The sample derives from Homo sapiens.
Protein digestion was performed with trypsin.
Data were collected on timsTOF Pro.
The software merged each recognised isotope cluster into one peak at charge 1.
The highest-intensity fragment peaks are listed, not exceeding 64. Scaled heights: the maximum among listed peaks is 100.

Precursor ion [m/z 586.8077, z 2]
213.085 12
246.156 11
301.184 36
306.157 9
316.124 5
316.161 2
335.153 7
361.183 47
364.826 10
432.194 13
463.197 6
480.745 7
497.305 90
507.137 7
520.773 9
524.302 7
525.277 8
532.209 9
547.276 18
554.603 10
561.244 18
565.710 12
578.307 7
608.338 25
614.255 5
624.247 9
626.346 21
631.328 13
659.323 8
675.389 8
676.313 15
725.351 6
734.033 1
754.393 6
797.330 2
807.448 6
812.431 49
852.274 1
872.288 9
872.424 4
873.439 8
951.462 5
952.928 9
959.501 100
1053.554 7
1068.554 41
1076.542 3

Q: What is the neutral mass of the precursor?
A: Result 1171.601 Da; calc: (m/z − 1.00728) × 2.

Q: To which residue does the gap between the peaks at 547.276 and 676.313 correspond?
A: Between the peaks lies a gap of 129.037, matching glutamate (E), for which the residue mass is 129.043.

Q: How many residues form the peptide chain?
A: 10 amino acid residues.

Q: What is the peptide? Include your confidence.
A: NVFWEPVPGK (confidence 0.99)

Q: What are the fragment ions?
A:
ion	m/z
y3	301.184
y5	497.305
y6	626.346
y7	812.431
y8	959.501
b3	361.183
b4	547.276
b5	676.313
b7	872.424
y6-H2O	608.338
y9-H2O 2+	520.773
b8-H2O	951.462
internal WE	316.124
internal FWE	463.197